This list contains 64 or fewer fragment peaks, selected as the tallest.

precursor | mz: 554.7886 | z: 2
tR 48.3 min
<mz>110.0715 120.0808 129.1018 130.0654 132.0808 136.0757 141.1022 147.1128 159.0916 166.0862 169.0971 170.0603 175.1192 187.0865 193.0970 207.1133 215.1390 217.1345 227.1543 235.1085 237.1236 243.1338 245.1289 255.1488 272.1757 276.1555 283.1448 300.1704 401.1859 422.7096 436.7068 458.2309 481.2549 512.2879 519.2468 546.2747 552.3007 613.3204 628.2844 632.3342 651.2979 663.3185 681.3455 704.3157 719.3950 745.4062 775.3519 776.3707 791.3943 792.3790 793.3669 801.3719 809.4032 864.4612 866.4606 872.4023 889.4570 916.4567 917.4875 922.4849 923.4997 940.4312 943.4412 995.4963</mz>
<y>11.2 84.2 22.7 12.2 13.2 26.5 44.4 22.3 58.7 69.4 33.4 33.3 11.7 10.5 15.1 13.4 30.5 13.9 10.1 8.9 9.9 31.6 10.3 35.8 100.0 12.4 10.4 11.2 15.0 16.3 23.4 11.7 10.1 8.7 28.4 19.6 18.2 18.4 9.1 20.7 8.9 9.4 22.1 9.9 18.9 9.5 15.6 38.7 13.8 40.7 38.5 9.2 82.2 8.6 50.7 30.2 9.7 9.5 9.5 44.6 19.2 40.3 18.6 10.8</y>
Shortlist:
- WIQEYLEK 99%
PTMs: none
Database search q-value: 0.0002
Protein's organism: Mus musculus
Neutral mass: 1107.563 Da
Labelled peaks: 129.1018 -> y1-H2O, 136.0757 -> immonium Y, 147.1128 -> y1, 159.0916 -> immonium W, 272.1757 -> a2, 276.1555 -> y2, 300.1704 -> b2, 546.2747 -> precursor-NH3²⁺, 552.3007 -> y4, 681.3455 -> y5, 791.3943 -> y6-H2O, 792.3790 -> y6-NH3, 809.4032 -> y6, 922.4849 -> y7

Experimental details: The sample analysed here came from Mus musculus. Recorded for this sample: material: primary myoblasts; genotype: floxed control (Tnf flox); time: 2 days differentiation; extract: cytoplasmic protein fraction. Cleavage enzyme: trypsin. Acquisition: HCD on Orbitrap Exploris 480.